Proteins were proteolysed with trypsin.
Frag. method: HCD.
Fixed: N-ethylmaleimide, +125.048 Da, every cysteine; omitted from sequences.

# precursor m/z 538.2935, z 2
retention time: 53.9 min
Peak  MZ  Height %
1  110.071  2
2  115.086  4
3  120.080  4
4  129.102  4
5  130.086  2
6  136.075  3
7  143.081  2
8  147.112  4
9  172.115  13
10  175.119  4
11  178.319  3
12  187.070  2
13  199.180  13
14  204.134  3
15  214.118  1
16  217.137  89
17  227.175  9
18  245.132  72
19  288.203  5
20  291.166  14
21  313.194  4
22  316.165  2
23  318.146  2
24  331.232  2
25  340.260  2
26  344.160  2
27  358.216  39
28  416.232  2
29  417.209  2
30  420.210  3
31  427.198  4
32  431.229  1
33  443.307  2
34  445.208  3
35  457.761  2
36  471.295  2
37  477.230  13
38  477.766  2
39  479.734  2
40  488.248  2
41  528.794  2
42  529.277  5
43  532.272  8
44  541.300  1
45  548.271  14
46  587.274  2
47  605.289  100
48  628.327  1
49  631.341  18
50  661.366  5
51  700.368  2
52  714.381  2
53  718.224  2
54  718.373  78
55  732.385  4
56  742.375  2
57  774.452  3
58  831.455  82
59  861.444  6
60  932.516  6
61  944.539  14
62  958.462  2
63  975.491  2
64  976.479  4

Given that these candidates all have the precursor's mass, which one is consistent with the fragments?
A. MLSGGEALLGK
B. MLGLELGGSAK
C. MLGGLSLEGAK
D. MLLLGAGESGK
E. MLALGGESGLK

D. Tally of matched b and y ions: 6 for A, 6 for B, 5 for C, 14 for D and 6 for E.

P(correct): 0.99
Fragment annotation: y1-H2O (129.102); y1-NH3 (130.086); y1 (147.112); internal GE (187.070); internal LL-CO (199.180); y2 (204.134); a2 (217.137); internal LL (227.175); b2 (245.132); y3 (291.166); internal LLL (340.260); b3 (358.216); y9^2 (416.232); y4 (420.210); a4 (443.307); b4 (471.295); y5 (477.230); y6 (548.271); y7-H2O (587.274); y7 (605.289); y8-H2O (700.368); y8 (718.373); y9 (831.455); y10 (944.539)